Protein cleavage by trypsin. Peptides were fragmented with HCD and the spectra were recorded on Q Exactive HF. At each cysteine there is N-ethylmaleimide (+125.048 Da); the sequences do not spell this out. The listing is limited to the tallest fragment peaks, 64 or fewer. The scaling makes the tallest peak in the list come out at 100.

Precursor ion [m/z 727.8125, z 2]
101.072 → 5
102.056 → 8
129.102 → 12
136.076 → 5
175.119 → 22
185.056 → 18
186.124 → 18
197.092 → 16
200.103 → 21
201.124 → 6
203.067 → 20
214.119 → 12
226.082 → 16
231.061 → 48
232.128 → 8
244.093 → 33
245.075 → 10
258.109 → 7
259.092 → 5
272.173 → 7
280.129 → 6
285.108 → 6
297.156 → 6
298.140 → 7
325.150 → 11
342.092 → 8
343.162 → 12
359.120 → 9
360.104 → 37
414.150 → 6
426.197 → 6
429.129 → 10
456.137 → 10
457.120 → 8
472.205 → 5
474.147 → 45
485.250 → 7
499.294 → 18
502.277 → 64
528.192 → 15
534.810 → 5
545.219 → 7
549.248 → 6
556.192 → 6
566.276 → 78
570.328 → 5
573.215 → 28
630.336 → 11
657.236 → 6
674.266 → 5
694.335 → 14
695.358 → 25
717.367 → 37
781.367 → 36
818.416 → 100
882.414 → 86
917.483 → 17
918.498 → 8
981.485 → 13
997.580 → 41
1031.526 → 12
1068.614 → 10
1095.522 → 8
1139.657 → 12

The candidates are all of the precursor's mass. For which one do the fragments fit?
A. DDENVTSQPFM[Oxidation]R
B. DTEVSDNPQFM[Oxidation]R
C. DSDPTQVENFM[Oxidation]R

A
Matched b and y ion counts: 12 for A, 2 for B and 2 for C.

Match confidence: confident
Ions assigned: 101.072 is imm(Q); 102.056 is imm(E); 175.119 is y1+; 186.124 is internal NV-CO; 201.124 is internal VT; 203.067 is a2+; 214.119 is internal NV; 226.082 is internal EN-H2O; 231.061 is b2+; 244.093 is internal EN; 245.075 is internal DE; 325.150 is internal ENV-H2O; 342.092 is b3-H2O+; 343.162 is internal ENV; 359.120 is internal DEN; 360.104 is b3+; 456.137 is b4-H2O+; 457.120 is b4-NH3+; 474.147 is b4+; 502.277 is y4-CH4SO+; 545.219 is a5+; 549.248 is y4-NH3+; 556.192 is b5-NH3+; 566.276 is y4+; 573.215 is b5+; 630.336 is y5-CH4SO+; 657.236 is b6-NH3+; 674.266 is b6+; 694.335 is y5+; 717.367 is y6-CH4SO+; 781.367 is y6+; 818.416 is y7-CH4SO+; 882.414 is y7+; 917.483 is y8-CH4SO+; 981.485 is y8+; 1031.526 is y9-CH4SO+; 1095.522 is y9+